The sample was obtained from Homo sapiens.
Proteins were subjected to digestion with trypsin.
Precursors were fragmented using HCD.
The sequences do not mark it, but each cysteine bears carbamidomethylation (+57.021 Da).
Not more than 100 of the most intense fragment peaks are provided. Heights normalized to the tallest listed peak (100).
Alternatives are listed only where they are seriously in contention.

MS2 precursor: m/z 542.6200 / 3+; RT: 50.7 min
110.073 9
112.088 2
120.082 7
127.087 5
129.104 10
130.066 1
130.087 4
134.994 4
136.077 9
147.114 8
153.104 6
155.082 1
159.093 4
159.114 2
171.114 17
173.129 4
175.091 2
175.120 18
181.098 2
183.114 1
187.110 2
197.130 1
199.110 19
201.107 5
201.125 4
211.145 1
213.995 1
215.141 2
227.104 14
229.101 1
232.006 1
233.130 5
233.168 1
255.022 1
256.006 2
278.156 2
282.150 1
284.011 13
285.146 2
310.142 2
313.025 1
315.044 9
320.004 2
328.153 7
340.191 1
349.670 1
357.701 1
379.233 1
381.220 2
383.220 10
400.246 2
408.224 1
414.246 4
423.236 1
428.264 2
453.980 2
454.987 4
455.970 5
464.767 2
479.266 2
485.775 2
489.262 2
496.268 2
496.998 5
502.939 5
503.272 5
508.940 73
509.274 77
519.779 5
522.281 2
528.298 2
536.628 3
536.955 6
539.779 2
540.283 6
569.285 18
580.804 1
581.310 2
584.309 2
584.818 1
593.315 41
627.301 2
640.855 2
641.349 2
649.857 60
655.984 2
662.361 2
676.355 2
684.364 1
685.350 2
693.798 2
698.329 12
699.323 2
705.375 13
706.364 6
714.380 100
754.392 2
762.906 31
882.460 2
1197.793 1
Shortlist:
1. TPEIFRALEGEAHR - confident
Modified residues: none
Precursor mass error: +3.7 ppm
Observed mass: 1624.838 Da
Order taken from the database: R6-A7, G10-E11, A12-H13
Matched peaks:
714.380: y12^2
509.274: y13^3+i
508.940: y13^3
649.857: y11^2
593.315: y10^2
762.906: y13^2
199.110: b2
569.285: y5
175.120: y1
171.114: a2
227.104: internal-PE
705.375: y12-18^2
698.329: y6
383.220: y3
110.073: Imm-H
120.082: Imm-F
328.153: b3
519.779: y9^2
641.349: y11-17^2
464.767: b8^2
181.098: b2-18
310.142: b3-18
640.855: y11-18^2
584.309: y10-18^2
285.146: y5^2
112.088: Imm-R-17
754.392: y13-17^2
408.224: b7^2
349.670: y6^2
340.191: internal-PEI